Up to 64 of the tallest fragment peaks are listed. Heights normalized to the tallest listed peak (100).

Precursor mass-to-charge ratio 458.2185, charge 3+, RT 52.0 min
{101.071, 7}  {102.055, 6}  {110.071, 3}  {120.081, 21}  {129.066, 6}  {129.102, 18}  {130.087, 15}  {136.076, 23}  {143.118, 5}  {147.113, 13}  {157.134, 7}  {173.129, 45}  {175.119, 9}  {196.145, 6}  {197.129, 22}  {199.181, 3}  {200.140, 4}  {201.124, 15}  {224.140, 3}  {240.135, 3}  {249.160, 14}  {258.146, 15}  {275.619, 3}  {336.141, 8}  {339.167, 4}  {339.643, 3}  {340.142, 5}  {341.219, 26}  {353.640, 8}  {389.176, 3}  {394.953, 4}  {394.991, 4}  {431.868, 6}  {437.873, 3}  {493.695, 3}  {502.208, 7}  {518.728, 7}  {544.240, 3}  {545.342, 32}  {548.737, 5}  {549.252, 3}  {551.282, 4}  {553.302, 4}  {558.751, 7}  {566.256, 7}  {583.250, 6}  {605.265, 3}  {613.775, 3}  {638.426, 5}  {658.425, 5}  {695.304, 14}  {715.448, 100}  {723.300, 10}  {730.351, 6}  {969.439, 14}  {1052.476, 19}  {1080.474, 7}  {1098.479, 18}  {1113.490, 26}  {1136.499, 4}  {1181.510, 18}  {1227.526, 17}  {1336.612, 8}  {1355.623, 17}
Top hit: QLNVTEVFQEK + a calcium ion in place of two protons (+37.947 Da) (site open) - 90%
Protein match: glycerophosphodiester phosphodiesterase (glpQ, A0AAE6IW36)
Peaks accounted for: [(147.11, "y1 +K"), (551.28, "y4 +FQE"), (566.26, "y9++"), (723.30, "b6"), (969.44, "b8 +VF"), (129.10, "y1-H2O"), (130.09, "y1-NH3"), (258.15, "y2-H2O"), (1113.49, "y9-H2O"), (224.14, "b2-H2O"), (339.17, "b3-NH3"), (1080.47, "b9-NH3"), (101.07, "a1"), (695.30, "a6"), (102.06, "immonium E"), (120.08, "immonium F")]

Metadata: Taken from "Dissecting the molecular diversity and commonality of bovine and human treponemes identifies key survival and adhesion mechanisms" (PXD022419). Peptides were produced with trypsin as the protease. Recorded on Q Exactive.